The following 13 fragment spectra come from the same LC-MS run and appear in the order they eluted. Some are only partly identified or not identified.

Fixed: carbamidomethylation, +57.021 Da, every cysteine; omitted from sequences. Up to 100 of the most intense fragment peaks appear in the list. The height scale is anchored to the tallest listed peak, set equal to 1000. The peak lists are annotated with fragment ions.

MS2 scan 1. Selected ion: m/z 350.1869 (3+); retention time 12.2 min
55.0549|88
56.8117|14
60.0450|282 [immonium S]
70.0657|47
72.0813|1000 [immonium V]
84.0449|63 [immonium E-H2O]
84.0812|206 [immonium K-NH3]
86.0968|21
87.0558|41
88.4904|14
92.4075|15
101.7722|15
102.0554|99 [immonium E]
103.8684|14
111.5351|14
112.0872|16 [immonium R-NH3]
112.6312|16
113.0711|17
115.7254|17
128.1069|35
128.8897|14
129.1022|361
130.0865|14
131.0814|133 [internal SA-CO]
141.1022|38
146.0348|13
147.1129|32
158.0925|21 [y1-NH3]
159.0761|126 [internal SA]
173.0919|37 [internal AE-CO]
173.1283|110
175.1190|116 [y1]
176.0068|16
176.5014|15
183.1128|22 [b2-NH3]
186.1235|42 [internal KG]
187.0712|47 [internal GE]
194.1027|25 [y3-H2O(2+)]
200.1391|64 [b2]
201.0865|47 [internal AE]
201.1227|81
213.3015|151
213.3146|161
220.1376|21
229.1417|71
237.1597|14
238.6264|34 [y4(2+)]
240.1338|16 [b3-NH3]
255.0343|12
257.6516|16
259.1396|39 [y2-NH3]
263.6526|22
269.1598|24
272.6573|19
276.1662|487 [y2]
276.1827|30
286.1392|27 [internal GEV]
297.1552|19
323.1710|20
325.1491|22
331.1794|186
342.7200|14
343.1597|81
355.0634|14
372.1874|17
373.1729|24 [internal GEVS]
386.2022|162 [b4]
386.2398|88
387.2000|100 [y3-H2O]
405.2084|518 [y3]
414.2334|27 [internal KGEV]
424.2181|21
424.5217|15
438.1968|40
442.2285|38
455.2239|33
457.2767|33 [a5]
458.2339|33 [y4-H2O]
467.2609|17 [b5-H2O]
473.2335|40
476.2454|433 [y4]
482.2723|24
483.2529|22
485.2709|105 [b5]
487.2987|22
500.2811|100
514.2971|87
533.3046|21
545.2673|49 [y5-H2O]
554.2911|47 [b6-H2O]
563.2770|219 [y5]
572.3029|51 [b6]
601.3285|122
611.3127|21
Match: AKGEVSAETR selected as M+1 0.98
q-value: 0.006
Precursor neutral mass: 1047.539 Da (M+1 peak)
Order not shown by the fragments: A1-K2, G3-E4

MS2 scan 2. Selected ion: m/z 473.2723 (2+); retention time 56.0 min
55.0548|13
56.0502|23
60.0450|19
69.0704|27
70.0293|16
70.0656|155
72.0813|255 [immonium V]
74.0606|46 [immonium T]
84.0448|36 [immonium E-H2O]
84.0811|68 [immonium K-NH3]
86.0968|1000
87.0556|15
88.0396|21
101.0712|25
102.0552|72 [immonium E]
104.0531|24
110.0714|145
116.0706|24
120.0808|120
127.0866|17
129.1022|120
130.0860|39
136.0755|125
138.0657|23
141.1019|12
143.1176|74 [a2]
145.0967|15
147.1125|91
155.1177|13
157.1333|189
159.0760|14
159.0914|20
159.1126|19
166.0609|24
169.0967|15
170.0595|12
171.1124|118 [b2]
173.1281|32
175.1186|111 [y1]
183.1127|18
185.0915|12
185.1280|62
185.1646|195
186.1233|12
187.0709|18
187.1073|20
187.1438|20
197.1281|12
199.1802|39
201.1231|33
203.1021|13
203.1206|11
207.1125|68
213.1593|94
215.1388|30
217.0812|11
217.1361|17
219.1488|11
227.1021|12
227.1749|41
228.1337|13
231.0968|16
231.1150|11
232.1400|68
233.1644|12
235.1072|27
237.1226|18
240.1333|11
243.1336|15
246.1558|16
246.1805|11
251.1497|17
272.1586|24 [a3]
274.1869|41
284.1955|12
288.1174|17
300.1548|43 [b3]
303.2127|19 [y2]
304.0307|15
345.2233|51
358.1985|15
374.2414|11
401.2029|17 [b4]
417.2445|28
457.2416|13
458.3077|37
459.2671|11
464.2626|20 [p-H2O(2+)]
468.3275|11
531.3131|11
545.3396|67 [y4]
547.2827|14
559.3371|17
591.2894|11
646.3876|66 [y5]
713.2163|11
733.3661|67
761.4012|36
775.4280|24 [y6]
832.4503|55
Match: AVETVE(me)KR 0.50
Precursor neutral mass: 944.530 Da

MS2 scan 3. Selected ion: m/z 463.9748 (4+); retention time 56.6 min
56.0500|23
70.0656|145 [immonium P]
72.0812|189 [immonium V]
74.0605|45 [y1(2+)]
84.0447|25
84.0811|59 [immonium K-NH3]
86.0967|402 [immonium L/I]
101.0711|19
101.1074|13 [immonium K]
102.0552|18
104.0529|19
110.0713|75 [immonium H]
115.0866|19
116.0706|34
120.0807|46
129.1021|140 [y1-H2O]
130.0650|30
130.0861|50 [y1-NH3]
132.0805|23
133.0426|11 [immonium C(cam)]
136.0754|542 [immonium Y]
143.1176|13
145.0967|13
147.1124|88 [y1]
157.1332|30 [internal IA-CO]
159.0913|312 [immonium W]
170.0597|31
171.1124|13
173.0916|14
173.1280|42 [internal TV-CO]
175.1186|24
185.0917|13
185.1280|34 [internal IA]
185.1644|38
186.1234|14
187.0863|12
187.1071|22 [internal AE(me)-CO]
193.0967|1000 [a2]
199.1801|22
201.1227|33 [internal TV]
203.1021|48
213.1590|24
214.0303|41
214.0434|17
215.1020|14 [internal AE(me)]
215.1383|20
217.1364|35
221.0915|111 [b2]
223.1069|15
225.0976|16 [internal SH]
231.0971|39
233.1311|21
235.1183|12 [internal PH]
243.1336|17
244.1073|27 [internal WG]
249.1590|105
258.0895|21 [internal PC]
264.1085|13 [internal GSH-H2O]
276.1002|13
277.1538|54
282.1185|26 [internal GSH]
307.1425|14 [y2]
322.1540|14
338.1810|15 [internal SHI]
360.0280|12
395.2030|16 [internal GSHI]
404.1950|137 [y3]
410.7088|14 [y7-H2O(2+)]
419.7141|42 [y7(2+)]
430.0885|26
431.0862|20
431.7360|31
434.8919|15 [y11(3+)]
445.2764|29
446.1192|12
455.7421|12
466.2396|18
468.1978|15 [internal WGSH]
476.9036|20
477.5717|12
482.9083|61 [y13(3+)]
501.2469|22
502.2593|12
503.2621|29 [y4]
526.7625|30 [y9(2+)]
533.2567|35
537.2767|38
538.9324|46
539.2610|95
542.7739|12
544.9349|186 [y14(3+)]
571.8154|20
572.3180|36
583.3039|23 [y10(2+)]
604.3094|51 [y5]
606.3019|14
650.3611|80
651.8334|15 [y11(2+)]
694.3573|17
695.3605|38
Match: GYWGSHIAE(me)PHTVPCK 0.85
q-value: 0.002
Precursor neutral mass: 1851.870 Da
Order not shown by the fragments: G1-Y2, G4-S5, A8-E9, P10-H11

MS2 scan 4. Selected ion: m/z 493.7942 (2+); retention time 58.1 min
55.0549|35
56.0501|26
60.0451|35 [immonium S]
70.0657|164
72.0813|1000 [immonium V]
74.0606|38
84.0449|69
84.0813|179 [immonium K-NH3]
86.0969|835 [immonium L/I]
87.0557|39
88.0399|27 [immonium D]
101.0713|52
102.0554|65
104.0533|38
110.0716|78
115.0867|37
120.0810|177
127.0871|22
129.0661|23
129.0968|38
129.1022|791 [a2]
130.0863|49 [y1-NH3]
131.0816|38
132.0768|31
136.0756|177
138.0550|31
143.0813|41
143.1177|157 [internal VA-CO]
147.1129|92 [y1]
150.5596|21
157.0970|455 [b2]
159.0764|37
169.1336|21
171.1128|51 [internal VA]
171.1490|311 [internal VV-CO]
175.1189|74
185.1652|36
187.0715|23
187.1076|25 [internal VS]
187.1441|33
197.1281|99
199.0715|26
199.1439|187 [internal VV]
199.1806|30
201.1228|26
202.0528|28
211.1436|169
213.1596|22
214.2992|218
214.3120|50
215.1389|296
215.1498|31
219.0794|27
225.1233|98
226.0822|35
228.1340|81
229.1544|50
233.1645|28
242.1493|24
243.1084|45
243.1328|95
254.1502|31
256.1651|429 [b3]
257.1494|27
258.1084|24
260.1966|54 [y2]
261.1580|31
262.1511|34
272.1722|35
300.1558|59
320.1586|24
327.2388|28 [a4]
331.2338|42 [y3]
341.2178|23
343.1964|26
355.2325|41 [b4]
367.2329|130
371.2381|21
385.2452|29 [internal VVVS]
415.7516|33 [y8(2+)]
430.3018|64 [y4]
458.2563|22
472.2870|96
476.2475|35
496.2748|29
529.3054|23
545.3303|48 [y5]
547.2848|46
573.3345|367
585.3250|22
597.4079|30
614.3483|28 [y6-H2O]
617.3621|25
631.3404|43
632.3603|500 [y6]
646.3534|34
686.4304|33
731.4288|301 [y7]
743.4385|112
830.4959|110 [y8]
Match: GVVVSDVALK 0.90
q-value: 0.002
Precursor neutral mass: 985.574 Da
Peptide ends: one end was not made by the enzyme
Order not shown by the fragments: G1-V2

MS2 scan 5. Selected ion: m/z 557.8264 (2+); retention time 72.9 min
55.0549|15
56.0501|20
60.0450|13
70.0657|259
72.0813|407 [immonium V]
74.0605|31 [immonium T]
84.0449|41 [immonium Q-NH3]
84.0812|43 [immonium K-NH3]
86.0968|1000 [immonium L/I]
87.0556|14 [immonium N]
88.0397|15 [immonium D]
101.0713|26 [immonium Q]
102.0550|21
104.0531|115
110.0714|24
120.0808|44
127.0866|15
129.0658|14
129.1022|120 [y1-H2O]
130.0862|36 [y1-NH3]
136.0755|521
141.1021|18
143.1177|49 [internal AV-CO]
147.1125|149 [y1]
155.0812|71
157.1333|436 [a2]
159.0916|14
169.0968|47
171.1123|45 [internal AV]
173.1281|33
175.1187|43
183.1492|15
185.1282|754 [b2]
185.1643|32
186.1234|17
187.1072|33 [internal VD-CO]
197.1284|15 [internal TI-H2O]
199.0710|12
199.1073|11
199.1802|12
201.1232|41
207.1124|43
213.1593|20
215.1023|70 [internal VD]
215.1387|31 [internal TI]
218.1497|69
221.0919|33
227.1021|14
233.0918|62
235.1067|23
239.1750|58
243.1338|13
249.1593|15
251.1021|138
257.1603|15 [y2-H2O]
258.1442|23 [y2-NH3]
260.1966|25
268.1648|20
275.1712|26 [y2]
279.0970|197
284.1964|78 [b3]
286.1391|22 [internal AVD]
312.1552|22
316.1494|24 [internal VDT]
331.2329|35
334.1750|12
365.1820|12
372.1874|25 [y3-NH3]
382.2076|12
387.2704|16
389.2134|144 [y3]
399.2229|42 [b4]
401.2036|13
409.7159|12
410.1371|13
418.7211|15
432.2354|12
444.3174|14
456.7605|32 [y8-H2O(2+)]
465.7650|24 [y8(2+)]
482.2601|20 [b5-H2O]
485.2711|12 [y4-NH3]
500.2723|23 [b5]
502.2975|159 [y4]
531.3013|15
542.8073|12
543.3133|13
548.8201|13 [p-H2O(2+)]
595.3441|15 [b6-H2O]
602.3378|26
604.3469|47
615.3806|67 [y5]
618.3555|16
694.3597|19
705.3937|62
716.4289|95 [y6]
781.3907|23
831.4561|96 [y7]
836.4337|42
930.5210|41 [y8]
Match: LAVDTILNQK 0.99
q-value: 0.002
Precursor neutral mass: 1113.638 Da
Peptide ends: one end was not made by the enzyme
Order not shown by the fragments: L1-A2

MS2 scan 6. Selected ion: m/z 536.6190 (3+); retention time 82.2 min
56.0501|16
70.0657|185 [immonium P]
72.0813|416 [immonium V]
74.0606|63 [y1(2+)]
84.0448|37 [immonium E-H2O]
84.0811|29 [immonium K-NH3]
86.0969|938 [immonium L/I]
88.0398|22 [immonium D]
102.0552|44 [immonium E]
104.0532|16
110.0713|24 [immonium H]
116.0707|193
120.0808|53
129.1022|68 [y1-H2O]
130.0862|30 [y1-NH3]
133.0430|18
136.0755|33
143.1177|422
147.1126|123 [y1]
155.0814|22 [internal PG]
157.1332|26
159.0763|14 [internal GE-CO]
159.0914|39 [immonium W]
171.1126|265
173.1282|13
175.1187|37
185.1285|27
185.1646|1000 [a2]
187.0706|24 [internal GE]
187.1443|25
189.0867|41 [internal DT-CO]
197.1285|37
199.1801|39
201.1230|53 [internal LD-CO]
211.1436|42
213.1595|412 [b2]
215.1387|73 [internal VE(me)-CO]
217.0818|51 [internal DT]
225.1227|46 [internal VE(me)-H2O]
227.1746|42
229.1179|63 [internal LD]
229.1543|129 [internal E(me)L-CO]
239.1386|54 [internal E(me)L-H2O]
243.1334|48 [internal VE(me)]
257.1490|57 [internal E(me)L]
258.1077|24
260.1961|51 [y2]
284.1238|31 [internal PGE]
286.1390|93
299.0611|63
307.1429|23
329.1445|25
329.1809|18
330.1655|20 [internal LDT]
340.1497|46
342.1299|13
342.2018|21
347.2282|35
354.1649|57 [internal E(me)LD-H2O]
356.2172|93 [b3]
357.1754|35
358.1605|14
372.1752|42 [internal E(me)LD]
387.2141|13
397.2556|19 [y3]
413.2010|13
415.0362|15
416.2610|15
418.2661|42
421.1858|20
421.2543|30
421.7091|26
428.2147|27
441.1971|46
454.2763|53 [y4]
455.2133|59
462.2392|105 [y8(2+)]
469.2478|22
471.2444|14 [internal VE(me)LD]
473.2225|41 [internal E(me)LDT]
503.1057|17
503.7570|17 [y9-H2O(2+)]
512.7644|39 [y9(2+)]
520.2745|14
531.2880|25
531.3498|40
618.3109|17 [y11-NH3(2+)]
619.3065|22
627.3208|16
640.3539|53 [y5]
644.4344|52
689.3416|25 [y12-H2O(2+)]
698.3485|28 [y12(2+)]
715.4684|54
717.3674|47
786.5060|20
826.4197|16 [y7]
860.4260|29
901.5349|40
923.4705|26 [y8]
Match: LVE(me)LDTPGEWGHIK 0.85
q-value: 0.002
Precursor neutral mass: 1606.835 Da
Order not shown by the fragments: L1-V2, L4-D5, G8-E9

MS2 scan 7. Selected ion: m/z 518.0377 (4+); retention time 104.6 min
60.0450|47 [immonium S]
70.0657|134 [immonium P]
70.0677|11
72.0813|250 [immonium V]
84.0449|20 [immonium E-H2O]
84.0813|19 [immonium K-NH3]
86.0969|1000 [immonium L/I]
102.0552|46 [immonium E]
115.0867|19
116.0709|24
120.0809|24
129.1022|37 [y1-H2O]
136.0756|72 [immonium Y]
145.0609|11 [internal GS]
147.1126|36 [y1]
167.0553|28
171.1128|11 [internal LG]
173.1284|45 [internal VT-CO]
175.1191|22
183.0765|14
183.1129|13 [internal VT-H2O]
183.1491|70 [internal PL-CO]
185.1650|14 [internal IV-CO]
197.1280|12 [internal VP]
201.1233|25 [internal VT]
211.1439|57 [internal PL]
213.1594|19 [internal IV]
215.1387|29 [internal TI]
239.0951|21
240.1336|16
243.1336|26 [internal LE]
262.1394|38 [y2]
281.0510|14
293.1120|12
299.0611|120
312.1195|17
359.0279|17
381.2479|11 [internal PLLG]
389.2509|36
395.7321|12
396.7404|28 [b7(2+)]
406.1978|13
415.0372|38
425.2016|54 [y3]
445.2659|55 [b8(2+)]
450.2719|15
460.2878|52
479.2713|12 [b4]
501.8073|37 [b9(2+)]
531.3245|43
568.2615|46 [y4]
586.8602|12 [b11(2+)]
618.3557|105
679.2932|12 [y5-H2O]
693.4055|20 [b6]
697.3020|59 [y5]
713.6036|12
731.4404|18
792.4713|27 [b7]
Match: KHNVTIVPLLGSLEE(me)YDK 0.85
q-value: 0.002
Precursor neutral mass: 2068.122 Da
Order not shown by the fragments: K1-V4, T5-I6, L10-G11, S12-L13

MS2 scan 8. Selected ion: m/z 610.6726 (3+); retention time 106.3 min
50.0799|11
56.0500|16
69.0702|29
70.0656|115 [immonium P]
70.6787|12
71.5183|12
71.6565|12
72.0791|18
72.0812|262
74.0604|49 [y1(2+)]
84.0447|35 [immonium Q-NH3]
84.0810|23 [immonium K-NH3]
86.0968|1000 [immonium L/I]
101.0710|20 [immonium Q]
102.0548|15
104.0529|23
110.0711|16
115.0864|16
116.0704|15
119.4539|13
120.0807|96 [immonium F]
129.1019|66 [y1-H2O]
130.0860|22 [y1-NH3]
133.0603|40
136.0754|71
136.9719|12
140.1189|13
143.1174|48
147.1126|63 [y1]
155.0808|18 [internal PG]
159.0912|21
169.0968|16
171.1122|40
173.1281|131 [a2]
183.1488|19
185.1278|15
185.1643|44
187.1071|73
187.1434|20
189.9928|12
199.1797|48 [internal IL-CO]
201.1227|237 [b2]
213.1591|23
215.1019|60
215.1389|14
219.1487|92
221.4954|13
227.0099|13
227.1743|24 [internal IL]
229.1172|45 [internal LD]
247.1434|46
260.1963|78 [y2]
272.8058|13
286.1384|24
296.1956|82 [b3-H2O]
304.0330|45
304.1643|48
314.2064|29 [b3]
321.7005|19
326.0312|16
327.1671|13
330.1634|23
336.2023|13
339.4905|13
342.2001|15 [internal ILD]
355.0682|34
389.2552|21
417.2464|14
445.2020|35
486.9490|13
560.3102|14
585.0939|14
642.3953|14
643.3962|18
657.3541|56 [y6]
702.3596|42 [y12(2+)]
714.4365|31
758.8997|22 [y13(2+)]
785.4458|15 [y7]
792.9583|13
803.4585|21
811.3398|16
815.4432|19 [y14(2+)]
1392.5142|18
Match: ISILDLQN(deam)FKPGQDIK 0.55 / ISILDLQ(deam)NFKPGQDIK 0.40
The fragments leave the site open.
Precursor neutral mass: 1828.996 Da

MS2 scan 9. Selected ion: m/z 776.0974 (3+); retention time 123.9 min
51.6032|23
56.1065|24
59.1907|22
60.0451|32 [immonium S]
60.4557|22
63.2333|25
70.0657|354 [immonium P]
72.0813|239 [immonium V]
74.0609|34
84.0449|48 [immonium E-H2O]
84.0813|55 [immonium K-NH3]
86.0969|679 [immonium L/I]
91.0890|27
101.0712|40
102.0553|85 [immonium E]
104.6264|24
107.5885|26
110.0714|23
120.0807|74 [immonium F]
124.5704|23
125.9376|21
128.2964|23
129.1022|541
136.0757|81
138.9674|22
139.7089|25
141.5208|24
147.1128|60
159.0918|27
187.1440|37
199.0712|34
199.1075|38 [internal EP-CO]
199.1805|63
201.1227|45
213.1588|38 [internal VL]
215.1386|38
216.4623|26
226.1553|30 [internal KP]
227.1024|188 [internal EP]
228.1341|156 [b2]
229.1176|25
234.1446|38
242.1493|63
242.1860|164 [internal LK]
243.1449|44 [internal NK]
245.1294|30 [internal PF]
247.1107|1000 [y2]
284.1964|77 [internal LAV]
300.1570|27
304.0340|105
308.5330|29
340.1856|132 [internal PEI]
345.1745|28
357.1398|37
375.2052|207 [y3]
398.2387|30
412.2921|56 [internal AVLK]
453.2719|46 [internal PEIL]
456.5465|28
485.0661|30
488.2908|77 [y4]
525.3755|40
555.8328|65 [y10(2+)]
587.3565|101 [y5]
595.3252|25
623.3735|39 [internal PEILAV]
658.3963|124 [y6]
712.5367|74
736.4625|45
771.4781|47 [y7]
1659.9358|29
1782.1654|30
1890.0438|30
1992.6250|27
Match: LNKPFLESASEPEILAVLKPM 0.90
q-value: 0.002
Precursor neutral mass: 2325.270 Da
Peptide ends: one end was not made by the enzyme
Order not shown by the fragments: L1-N2, K3-E11, P12-I14, P20-M21

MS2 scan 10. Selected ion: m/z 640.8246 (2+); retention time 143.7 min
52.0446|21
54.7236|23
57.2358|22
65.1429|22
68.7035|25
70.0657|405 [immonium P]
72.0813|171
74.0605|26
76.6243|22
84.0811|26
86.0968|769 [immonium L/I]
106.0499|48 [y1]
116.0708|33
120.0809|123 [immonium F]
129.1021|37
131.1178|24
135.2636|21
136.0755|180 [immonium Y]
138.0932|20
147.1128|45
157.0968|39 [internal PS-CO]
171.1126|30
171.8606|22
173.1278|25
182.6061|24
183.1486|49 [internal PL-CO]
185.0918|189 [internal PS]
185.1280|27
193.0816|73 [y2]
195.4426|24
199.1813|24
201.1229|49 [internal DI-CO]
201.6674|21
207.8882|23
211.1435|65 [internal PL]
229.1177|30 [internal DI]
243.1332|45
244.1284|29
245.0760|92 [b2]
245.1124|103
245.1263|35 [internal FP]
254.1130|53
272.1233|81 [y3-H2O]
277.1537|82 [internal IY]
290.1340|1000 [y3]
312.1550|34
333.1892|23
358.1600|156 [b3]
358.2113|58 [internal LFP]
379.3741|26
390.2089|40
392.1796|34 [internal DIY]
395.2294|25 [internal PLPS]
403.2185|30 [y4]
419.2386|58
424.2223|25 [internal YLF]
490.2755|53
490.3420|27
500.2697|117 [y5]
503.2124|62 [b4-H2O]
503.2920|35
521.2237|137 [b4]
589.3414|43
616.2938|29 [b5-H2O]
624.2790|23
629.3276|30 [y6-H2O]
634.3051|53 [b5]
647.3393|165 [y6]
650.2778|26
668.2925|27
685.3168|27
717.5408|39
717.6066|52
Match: EDIYLFPLPSS 0.99
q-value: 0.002
Precursor neutral mass: 1279.635 Da
Peptide ends: one end was not made by the enzyme
Order not shown by the fragments: E1-D2

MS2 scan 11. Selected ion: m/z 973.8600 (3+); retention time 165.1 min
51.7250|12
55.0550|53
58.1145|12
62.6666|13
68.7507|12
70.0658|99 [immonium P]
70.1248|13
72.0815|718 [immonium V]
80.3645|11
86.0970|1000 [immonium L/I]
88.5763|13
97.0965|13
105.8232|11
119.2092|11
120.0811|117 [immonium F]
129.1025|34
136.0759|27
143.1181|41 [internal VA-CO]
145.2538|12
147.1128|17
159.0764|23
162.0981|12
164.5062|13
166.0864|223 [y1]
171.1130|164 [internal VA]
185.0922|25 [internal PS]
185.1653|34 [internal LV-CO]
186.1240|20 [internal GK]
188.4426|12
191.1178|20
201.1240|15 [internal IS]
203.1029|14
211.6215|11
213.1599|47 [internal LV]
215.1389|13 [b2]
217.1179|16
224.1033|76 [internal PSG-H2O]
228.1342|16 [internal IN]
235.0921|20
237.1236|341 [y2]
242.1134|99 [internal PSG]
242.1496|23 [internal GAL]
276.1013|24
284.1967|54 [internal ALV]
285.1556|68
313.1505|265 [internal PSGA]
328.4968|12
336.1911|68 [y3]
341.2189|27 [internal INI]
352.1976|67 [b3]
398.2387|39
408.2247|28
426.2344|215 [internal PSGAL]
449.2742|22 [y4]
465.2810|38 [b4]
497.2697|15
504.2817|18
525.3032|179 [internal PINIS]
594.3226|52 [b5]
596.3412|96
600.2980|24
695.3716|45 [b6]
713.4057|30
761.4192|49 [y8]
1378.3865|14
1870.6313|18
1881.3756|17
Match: TIHIETPWGKPSSPINISSLPSGALVAF 0.90
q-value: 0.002
Precursor neutral mass: 2918.558 Da
Peptide ends: one end was not made by the enzyme
Order not shown by the fragments: T1-I2, P7-L20, P21-A24

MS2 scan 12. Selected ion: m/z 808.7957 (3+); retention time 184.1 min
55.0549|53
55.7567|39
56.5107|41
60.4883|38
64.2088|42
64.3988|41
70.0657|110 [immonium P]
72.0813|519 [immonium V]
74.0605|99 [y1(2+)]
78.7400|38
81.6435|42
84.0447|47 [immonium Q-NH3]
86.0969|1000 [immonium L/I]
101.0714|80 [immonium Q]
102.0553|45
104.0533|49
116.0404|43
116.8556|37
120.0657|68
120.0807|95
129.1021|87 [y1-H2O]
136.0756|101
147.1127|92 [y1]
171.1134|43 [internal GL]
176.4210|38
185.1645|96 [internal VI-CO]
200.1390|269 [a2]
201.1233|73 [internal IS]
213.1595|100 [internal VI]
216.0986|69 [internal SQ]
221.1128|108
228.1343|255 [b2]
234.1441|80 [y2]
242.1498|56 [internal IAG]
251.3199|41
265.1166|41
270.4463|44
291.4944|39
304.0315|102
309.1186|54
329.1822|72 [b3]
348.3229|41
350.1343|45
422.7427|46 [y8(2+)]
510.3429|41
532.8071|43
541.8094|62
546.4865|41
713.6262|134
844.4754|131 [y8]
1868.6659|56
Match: NLTSGLIAGLAAAVISQPADTLLSK 0.60
Precursor neutral mass: 2423.365 Da

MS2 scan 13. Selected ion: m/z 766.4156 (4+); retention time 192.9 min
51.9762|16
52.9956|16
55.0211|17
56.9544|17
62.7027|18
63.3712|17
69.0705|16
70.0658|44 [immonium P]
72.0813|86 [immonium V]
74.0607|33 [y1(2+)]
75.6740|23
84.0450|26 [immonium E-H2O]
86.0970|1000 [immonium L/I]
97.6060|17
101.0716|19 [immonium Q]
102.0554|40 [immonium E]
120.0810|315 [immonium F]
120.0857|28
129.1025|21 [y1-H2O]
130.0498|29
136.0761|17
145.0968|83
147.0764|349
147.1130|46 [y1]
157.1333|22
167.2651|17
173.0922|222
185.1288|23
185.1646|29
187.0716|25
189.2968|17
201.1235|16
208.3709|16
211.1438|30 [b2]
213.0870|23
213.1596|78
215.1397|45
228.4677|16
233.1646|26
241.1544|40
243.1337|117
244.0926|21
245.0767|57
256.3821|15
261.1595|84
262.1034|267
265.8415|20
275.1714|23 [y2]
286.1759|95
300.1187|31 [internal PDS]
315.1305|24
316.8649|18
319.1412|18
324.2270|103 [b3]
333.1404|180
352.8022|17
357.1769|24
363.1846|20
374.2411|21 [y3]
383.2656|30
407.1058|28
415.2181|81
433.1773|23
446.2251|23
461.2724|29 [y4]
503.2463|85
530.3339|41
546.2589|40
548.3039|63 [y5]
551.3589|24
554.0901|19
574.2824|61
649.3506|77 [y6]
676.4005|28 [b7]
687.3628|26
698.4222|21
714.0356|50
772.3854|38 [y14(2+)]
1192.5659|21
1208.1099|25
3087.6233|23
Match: PLIPPASILDELFLFPDSFSTLTSSVQK 0.90
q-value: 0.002
Precursor neutral mass: 3061.633 Da
Order not shown by the fragments: P1-L2, P4-S7, I8-L14, F15-L22

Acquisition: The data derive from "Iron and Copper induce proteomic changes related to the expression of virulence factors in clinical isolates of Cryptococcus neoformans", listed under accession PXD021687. Sample species: Cryptococcus neoformans VNI. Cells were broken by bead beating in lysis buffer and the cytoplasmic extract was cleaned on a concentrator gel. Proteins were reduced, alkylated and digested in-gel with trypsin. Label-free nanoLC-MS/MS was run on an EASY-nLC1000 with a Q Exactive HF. Conditions of this sample: strain: clinical isolate 2807 (VNI); material: cytoplasmic protein extract of yeast cells; medium: minimal medium. Protein cleavage by trypsin. MS/MS acquired on Q Exactive HF.